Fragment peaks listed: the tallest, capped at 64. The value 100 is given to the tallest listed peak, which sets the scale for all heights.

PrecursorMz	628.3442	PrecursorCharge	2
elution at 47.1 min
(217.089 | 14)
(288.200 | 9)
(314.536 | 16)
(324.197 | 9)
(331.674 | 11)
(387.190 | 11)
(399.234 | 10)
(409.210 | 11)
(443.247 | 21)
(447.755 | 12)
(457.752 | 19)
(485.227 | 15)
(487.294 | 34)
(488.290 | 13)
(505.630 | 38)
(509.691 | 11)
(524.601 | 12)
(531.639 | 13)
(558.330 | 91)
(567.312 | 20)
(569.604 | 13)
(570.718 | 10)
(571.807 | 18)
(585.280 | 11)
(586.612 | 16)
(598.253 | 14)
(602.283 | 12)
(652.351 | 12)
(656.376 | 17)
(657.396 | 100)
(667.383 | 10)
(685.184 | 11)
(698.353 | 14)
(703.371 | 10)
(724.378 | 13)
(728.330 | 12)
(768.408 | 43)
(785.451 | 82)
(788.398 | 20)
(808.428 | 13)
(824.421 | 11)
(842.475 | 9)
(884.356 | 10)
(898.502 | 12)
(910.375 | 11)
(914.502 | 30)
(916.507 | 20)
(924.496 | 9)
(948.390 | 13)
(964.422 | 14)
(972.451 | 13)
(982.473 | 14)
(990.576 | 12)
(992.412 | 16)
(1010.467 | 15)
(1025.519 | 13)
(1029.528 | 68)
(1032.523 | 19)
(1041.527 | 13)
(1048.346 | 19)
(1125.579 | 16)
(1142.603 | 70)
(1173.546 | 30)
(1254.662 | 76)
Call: ILDEQVAALQR (0.98)
Chemical formula: C54H94N16O18
Calculated mass: 1254.6932 Da
Precursor error: -15.4 ppm
Share of listed intensity explained: 39%
Cleavages seen: 7 of 10
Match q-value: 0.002
Order not shown by the fragments: A8-R11
Annotation:
- 399.23: y3-NH3
- 457.75: y8^2+
- 487.29: y4
- 558.33: y5
- 571.81: y10^2+
- 657.40: y6
- 785.45: y7
- 914.50: y8
- 1029.53: y9
- 1125.58: y10-NH3
- 1142.60: y10

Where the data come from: Proteins were proteolysed with trypsin. Instrument = timsTOF Pro.